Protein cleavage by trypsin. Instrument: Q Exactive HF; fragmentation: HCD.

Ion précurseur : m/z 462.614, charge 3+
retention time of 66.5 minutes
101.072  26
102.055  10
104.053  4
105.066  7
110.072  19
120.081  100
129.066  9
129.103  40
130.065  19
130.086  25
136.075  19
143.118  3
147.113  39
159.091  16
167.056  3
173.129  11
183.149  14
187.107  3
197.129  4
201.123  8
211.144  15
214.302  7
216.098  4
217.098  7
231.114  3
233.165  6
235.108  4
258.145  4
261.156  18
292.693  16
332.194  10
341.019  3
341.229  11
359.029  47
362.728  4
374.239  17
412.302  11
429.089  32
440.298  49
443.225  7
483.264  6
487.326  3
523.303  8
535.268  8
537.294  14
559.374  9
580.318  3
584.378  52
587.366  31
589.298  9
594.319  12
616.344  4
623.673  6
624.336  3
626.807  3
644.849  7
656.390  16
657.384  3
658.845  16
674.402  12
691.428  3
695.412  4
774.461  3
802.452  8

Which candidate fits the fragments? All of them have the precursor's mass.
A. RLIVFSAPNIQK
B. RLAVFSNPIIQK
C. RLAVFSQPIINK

Final answer: C, RLAVFSQPIINK. Matched ions (b and y): 1 for A, 6 for B and 12 for C.

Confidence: 99%
Matched peaks:
m/z 120.081: immonium F
m/z 584.378: y5
m/z 440.298: b4
m/z 129.103: y1-18
m/z 147.113: y1
m/z 587.366: b5
m/z 101.072: immonium Q
m/z 130.086: y1-17
m/z 261.156: y2
m/z 374.239: y3
m/z 292.693: y5^2+
m/z 656.390: b6-18
m/z 211.144: internal-PI
m/z 183.149: internal-PI-28
m/z 674.402: b6
m/z 412.302: a4
m/z 341.229: b3
m/z 559.374: a5
m/z 523.303: y9^2+
m/z 802.452: b7
m/z 217.098: internal-FS-18
m/z 695.412: y6-17
m/z 216.098: internal-SQ
m/z 235.108: internal-FS
m/z 774.461: a7
m/z 487.326: y4